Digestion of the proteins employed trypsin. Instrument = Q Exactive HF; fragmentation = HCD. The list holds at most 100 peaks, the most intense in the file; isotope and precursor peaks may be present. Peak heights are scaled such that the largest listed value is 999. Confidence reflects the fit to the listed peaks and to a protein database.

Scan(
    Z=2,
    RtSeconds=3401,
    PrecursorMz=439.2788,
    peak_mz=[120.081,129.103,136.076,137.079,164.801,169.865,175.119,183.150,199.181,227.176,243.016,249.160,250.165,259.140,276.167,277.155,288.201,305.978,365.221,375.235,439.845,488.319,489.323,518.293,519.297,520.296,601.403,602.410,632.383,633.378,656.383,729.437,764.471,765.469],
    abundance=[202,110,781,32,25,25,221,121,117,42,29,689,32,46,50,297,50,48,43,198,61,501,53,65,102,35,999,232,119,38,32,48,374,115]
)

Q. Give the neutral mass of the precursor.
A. That works out to 876.543 Da: (m/z − 1.00728) × 2.

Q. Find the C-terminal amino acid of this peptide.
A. That is arginine (R).

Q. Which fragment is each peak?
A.
175.119,y1+ +R
276.167,y2+ +T
375.235,y3+ +V
488.319,y4+ +I
601.403,y5+ +I
764.471,y6+ +Y
277.155,b2+ +IY
249.160,a2+
199.181,int. II-CO
227.176,int. II
136.076,Y immonium
137.079,Y immonium 13C
250.165,a2+ 13C
489.323,y4+ 13C
602.410,y5+ 13C
765.469,y6+ 13C

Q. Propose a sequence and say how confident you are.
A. IYIIVTR
Confidence in the match: 99%

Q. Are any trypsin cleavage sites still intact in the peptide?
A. There are none.